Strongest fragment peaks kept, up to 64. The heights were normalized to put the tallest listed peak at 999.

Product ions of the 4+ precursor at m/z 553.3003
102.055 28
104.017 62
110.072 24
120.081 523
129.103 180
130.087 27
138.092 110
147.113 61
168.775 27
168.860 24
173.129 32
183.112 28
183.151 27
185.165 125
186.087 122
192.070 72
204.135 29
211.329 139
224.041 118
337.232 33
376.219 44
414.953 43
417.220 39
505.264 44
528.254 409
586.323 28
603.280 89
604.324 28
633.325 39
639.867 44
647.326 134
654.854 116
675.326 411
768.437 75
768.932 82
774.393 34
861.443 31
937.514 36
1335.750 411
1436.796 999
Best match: RADGQFVTGGSILYRQRGTK [90%]
Formula: C95H156N32O29 | Error: +0.2 ppm | Share of listed intensity explained: 71% | Species: Bacillus subtilis
What each peak is:
- 120.081: imm F
- 129.103: y1-H2O
- 130.087: y1-NH3
- 147.113: y1
- 186.087: int GQ
- 528.254: b5
- 639.867: y11^2
- 647.326: a6
- 675.326: b6
- 768.437: y14^2
- 768.932: y14^2 13C
- 774.393: b7
- 1335.750: y12
- 1436.796: y13

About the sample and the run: Derived from Bacillus subtilis subsp. subtilis str. 168. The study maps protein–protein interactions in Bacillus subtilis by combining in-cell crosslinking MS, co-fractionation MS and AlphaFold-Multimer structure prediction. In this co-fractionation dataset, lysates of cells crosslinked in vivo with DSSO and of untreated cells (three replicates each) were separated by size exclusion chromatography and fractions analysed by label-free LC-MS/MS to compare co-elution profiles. Sample conditions: strain: 168. Enzyme: trypsin. Measured on Q Exactive.